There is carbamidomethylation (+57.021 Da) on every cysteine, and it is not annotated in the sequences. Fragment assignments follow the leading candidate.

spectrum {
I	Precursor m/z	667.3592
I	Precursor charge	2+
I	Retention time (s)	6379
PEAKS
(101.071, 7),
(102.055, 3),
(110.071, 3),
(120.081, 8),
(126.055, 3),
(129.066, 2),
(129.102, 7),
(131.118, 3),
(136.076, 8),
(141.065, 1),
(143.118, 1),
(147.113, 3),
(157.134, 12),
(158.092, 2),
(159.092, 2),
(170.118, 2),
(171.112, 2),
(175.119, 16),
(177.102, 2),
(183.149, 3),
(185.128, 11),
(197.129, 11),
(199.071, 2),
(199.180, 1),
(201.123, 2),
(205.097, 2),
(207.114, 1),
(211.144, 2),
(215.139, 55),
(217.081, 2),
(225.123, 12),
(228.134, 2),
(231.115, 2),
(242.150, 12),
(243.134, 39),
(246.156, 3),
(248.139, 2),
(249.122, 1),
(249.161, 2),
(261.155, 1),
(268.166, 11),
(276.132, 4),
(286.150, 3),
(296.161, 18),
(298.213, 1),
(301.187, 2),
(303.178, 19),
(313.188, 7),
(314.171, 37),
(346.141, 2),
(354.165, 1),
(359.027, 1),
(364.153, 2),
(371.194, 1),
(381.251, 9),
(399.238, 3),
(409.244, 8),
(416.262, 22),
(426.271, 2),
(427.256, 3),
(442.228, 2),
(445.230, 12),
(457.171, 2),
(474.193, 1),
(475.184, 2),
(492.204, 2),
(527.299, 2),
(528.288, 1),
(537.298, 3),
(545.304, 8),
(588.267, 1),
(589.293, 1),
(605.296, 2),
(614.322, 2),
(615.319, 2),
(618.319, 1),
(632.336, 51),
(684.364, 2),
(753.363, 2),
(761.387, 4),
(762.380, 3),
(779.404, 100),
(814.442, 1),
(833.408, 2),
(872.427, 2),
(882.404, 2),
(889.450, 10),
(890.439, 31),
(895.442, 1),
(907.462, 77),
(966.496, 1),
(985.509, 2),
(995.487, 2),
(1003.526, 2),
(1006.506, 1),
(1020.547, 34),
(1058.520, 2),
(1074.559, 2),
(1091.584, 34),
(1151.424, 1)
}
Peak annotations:
175.119 → y1
246.156 → y2
303.178 → y3
416.262 → y4
545.304 → y5
632.336 → y6
779.404 → y7
907.462 → y8
1020.547 → y9
1091.584 → y10
243.134 → b2
314.171 → b3
427.256 → b4
158.092 → y1-17
286.150 → y3-17
399.238 → y4-17
527.299 → y5-18
614.322 → y6-18
761.387 → y7-18
762.380 → y7-17
889.450 → y8-18
890.439 → y8-17
445.230 → y8-18^2
1003.526 → y9-17
1074.559 → y10-17
225.123 → b2-18
296.161 → b3-18
409.244 → b4-18
537.298 → b5-18
102.055 → a1
215.139 → a2
129.066 → internal-GA
143.118 → internal-IG-28
157.134 → internal-LA-28
171.112 → internal-IG
185.128 → internal-LA
199.071 → internal-SE-18
217.081 → internal-SE
242.150 → internal-LQ
248.139 → internal-QF-28
276.132 → internal-QF
298.213 → internal-LAL
313.188 → internal-ALQ
346.141 → internal-FSE-18
364.153 → internal-FSE
371.194 → internal-EIGA
426.271 → internal-LALQ
101.071 → imm Q
120.081 → imm F
Potential peptides: {"ELALQFSEIGAR": "confident, 99%"}
Modified residues: none
Intensity explained: 84%
Precursor neutral mass: 1332.704 Da
Residues the ladder does not order: E1-L2

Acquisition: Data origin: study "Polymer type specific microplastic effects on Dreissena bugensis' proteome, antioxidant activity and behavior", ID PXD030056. Origin (species): Dreissena rostriformis bugensis. Sample conditions: material: digestive gland. Proteolysis was carried out with trypsin. Acquisition was done on Q Exactive HF-X.